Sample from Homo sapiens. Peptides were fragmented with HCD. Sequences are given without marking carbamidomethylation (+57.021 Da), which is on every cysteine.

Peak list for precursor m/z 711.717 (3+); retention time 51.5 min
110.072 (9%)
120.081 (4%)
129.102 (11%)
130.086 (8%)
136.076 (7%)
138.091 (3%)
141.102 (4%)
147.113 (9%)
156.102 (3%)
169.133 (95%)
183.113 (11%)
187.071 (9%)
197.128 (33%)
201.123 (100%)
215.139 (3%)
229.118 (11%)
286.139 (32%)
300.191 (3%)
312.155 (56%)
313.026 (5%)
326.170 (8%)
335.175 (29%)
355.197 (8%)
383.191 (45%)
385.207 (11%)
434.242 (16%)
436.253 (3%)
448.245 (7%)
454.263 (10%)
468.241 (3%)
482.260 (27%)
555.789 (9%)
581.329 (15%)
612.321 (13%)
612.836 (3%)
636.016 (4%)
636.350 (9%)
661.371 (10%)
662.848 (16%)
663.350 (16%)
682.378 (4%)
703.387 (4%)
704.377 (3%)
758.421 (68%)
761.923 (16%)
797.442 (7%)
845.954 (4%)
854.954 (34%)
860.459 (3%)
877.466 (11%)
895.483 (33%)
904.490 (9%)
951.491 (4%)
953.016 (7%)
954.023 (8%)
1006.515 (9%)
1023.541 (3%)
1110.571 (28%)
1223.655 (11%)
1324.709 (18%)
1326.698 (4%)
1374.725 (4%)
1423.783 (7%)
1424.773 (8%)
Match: DLPVDAVVTLSQHPNIVGMK, probability 99%
PTMs: none
Formula: C94H157N25O29S
Calculated mass: 2132.1300 Da
Share of listed intensity explained: 87%
Protein: 4-hydroxy-2-oxoglutarate aldolase, mitochondrial (HOGA1, Q86XE5)
Location: 177-196
Ions assigned:
147.113: y1+
335.175: y3+
434.242: y4+
661.371: y6+
758.421: y7+
895.483: y8+
448.245: y8++
1023.541: y9+
1110.571: y10+
555.789: y10++
1223.655: y11+
1324.709: y12+
662.848: y12++
1423.783: y13+
761.923: y14++
797.442: y15++
854.954: y16++
904.490: y17++
953.016: y18++
229.118: b2+
326.170: b3+
129.102: y1-H2O+
130.086: y1-NH3+
1006.515: y9-NH3+
703.387: y13-H2O++
845.954: y16-H2O++
201.123: a2+
169.133: int(PV-CO)
187.071: int(DA)
197.128: int(PV)
215.139: int(TL)
286.139: int(VDA)
300.191: int(VVT)
312.155: int(PVD)
383.191: int(PVDA)
385.207: int(VDAV)
482.260: int(PVDAV)
581.329: int(PVDAVV)
612.321: int(PNIVGM)
110.072: imm H
663.350: y12++ iso1